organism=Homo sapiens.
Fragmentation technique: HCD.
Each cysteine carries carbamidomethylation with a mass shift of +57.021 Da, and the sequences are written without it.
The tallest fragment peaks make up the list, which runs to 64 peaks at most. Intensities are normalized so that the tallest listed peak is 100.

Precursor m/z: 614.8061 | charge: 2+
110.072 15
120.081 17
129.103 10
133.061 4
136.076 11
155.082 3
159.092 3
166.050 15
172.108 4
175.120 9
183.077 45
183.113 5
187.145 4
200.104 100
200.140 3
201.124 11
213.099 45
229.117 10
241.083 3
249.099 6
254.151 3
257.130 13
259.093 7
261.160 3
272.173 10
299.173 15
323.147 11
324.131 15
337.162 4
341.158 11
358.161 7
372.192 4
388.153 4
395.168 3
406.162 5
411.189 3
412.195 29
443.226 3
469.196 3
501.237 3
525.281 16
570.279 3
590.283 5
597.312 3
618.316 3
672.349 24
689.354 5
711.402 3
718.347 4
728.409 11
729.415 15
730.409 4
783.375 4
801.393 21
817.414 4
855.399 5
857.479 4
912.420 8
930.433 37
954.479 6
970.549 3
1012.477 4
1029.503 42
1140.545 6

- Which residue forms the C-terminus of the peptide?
  G, that is, glycine.

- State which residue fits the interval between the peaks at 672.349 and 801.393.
  Delta = 129.044; match: glutamate (E) (residue mass 129.043).

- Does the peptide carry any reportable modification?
  No reportable modification.

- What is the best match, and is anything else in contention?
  {"AQVEEFLAQHG": "very high, 99%"}

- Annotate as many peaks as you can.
  * 110.07 = immonium H
* 120.08 = immonium F
* 172.11 = a2
* 183.08 = b2-NH3
* 200.10 = b2
* 201.12 = VE-CO internal
* 213.10 = y2
* 229.12 = VE internal
* 241.08 = EE-H2O internal
* 259.09 = EE internal
* 261.16 = FL internal
* 299.17 = b3
* 323.15 = y3-H2O
* 324.13 = y3-NH3
* 337.16 = AQH internal
* 341.16 = y3
* 358.16 = VEE internal
* 388.15 = EEF-H2O internal
* 395.17 = y4-NH3
* 406.16 = EEF internal
* 411.19 = b4-NH3
* 412.20 = y4
* 525.28 = y5
* 570.28 = y10-H2O(2+)
* 672.35 = y6
* 783.38 = y7-H2O
* 801.39 = y7
* 817.41 = b7
* 912.42 = y8-H2O
* 930.43 = y8
* 1012.48 = y9-NH3
* 1029.50 = y9
* 1140.55 = y10-NH3

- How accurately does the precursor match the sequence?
  The calculated m/z is 614.8015, so the error is +7.5 ppm.